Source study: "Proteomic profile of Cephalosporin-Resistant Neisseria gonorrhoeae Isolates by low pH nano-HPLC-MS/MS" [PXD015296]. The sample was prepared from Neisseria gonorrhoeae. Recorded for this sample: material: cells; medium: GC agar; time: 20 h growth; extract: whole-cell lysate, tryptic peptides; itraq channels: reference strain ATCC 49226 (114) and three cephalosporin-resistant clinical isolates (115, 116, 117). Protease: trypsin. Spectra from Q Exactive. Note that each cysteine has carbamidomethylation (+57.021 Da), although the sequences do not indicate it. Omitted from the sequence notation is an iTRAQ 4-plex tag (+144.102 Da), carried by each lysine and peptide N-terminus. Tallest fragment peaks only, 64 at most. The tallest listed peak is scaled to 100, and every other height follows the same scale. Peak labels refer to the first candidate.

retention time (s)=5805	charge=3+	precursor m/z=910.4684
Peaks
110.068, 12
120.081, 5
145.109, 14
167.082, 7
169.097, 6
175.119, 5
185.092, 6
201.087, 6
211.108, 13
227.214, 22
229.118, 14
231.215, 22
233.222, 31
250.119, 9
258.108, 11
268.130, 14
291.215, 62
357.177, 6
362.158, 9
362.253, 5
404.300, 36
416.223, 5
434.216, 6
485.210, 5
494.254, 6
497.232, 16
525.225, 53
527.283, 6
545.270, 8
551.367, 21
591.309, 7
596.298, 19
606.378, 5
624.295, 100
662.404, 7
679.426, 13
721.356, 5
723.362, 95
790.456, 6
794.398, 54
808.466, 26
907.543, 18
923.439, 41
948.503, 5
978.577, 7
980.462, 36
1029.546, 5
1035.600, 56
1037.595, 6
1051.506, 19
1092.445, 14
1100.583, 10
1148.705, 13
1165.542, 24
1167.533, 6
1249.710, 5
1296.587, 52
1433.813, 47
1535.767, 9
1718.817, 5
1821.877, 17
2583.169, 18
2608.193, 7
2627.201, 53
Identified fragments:
* 291.22 = y1 +K
* 404.30 = y2 +I
* 551.37 = y3 +F
* 679.43 = y4 +Q
* 808.47 = y5 +E
* 907.54 = y6 +V
* 978.58 = y7 +A
* 1035.60 = y8 +G
* 1433.81 = y12
* 362.16 = b2 +GC
* 525.23 = b3 +Y
* 624.30 = b4 +V
* 723.36 = b5 +V
* 794.40 = b6 +A
* 923.44 = b7 +E
* 980.46 = b8 +G
* 1051.51 = b9 +A
* 1165.54 = b10 +N
* 1296.59 = b11 +M
* 662.40 = y4-NH3
* 790.46 = y5-H2O
* 497.23 = a3
* 596.30 = a4
* 167.08 = int(PS-H2O)
* 185.09 = int(PS)
* 201.09 = int(AE)
* 211.11 = int(VE-H2O)
* 229.12 = int(VE)
* 258.11 = int(EQ)
* 357.18 = int(VEQ)
* 527.28 = int(PSTLGA)
* 120.08 = imm(F)
* 145.11 = cleaved tag
Match: GCYVVAEGANMPSTLGAVEQFIK
Chance of being right: 99%
Chemical formula: C115[13C]6H193N29[15N]2O36S2; Precursor mass error: +0.9 ppm; Matched intensity: 72%; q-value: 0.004; From protein: Glutamate dehydrogenase (gdhA_1, A0AB74EEY7); Position in protein: 337-359; Taxon: Neisseria gonorrhoeae; Measured neutral mass: 2728.383 Da; Residues whose order the peaks leave open: G1-C2, P12-L15